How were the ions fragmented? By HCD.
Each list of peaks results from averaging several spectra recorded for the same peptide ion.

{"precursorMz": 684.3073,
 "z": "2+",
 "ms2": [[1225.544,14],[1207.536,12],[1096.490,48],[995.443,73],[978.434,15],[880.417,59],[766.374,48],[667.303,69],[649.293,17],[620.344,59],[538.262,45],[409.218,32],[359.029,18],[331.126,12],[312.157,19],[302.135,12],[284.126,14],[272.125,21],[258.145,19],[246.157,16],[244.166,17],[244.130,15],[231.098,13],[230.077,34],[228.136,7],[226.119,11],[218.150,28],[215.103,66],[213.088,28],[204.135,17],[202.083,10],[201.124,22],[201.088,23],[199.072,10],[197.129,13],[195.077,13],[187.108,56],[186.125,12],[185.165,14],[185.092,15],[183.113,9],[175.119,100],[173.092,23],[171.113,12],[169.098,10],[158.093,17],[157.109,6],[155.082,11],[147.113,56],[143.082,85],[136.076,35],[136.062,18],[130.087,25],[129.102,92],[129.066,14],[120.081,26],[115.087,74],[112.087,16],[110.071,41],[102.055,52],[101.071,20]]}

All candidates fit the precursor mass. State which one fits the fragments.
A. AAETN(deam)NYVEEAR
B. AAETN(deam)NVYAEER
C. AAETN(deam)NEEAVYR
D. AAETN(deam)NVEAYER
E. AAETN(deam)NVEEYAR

Answer: E
Counting the matched b and y ions gives 9 for A, 9 for B, 8 for C, 10 for D and 12 for E.

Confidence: 95%
Annotated peaks:
  102.055 immonium E
  112.087 immonium R-NH3
  115.087 a2
  136.076 immonium Y
  143.082 b2
  157.109 y1-H2O
  158.093 y1-NH3
  173.092 internal-AE-CO
  175.119 y1
  201.088 internal-AE
  202.083 internal-N(deam)N-CO
  213.088 internal-ET-H2O
  230.077 internal-N(deam)N
  231.098 internal-ET
  244.130 a3
  246.157 y2
  272.125 b3
  284.126 internal-AET-H2O
  302.135 internal-AET
  331.126 internal-TN(deam)N
  409.218 y3
  538.262 y4
  649.293 y5-H2O
  667.303 y5
  766.374 y6
  880.417 y7
  995.443 y8
  1096.490 y9
  1225.544 y10